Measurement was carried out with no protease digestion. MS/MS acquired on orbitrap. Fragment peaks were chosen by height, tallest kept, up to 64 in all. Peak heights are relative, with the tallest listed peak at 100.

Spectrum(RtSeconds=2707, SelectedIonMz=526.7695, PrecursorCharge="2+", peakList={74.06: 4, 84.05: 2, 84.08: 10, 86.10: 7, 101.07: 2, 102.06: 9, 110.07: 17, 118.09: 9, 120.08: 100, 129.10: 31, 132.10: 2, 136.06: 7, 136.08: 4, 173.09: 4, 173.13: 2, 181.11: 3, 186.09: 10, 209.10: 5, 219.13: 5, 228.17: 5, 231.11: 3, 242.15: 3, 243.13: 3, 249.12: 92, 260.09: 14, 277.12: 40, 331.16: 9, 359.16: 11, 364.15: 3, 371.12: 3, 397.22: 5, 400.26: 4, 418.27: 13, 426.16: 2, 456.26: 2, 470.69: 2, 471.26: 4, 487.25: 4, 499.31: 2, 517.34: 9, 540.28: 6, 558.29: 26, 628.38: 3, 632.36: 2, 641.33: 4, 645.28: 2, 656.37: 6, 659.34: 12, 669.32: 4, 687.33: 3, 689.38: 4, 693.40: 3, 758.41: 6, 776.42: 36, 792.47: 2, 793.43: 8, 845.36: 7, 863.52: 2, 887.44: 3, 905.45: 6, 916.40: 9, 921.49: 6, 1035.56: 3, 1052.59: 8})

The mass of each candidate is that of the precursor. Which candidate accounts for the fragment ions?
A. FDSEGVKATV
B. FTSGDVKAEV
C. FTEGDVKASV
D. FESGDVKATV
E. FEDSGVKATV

D, peptide FESGDVKATV. A count of matched b and y ions gives 5 for A, 3 for B, 3 for C, 9 for D and 7 for E.

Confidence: almost certain
Marked peaks:
74.06: immonium T
84.05: immonium E-H2O
84.08: immonium K-NH3
102.06: immonium E
118.09: y1
120.08: immonium F
173.09: int AT
219.13: y2
228.17: int VK
249.12: a2
260.09: int SGD
277.12: b2
359.16: int SGDV
364.15: b3
400.26: y4-H2O
418.27: y4
517.34: y5
632.36: y6
689.38: y7
758.41: y8-H2O
776.42: y8
887.44: y9-H2O